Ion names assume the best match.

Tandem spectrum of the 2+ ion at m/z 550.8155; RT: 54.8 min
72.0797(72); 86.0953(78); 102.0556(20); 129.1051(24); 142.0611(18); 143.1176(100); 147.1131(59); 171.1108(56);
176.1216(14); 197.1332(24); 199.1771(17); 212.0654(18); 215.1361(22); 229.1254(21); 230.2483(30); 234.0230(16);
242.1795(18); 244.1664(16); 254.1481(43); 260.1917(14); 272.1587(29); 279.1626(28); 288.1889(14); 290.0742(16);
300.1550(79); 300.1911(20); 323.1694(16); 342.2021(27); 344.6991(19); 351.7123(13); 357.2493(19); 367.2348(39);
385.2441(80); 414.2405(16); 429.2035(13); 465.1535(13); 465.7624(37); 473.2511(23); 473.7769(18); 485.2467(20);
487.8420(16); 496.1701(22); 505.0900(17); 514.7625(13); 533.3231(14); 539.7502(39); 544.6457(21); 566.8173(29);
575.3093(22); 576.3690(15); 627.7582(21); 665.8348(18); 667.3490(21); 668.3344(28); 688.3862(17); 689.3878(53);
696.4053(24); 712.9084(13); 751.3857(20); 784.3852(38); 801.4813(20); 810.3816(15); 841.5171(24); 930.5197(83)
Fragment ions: y1 (147.1131); y5 (575.3093); y6 (688.3862); y6(2+) (344.6991); y7 (801.4813); y8 (930.5197); y8(2+) (465.7624); b2 (171.1108); b3 (300.1550); y3-17 (300.1911); a2 (143.1176); a3 (272.1587); int. VEL (342.2021); imm. V (72.0797); imm. L/I (86.0953); imm. E (102.0556)
Proposed peptide: AVELLEEAVK (prob. 95%)
Elemental formula: C49H85N11O17
Intensity explained: 41%
Bond coverage: 5 of 9
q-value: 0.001
From protein: asparagine--tRNA ligase (L484_005478, W9QBZ5)
Protein positions: 419-428
Measured neutral mass: 1099.616 Da
Residues the ladder does not order: A1-V2, E6-V9

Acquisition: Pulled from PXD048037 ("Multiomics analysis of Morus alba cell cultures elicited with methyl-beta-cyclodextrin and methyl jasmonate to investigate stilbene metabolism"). The sample comes from Morus alba. Sample details: material: suspension culture cells; extract: total protein, phenol extraction, tryptic digest; time: 24 h. Cleavage enzyme: trypsin. Measured on 6550 iFunnel Q-TOF LC/MS (CID).